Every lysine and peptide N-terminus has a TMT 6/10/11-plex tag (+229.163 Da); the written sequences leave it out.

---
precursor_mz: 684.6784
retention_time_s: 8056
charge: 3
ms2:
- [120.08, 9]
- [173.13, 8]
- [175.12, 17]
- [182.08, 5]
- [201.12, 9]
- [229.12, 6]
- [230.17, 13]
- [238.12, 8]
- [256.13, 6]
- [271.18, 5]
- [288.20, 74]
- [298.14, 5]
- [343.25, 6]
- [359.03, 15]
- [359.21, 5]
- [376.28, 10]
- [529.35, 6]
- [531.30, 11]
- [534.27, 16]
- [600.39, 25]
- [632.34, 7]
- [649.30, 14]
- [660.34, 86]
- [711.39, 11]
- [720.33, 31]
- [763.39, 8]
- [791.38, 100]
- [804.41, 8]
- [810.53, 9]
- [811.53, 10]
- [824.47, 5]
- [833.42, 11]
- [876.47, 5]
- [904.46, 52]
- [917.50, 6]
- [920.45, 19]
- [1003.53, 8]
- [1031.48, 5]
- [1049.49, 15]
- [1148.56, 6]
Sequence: ETAEMLVESLADMDIR
ID confidence: 99%
Calculated monoisotopic mass: 2051.0118 Da | Precursor error: +0.8 ppm | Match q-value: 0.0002 | Source protein: Protein phosphatase 1 regulatory subunit 12B (Mbs, M9NEB2) | Residues: 256-271 | Measured neutral mass: 2051.013 Da | Stretches of unproven order: T2-A3, M13-D14
What each peak is:
- 175.12: y1
- 288.20: y2
- 534.27: y4
- 649.30: y5
- 720.33: y6
- 833.42: y7
- 920.45: y8
- 1049.49: y9
- 1148.56: y10
- 359.21: b1
- 531.30: b3
- 660.34: b4
- 791.38: b5
- 904.46: b6
- 1003.53: b7
- 271.18: y2-NH3
- 1031.48: y9-H2O
- 632.34: a4
- 763.39: a5
- 876.47: a6
- 173.13: internal SL-CO
- 201.12: internal SL
- 229.12: internal VE
- 230.17: intact tag

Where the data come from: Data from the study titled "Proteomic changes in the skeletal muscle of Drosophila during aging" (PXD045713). The sample was taken from Drosophila melanogaster. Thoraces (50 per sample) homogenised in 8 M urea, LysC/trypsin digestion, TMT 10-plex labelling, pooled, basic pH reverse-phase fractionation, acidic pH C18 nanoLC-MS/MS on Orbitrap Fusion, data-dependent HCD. Recorded for this sample: run type: fraction series; strain: w1118; material: thorax (skeletal muscle), male; mixed conditions: age 1 week and 8 weeks; fraction: 11. Cleaved with trypsin. Run on Orbitrap Fusion, fragmented with HCD.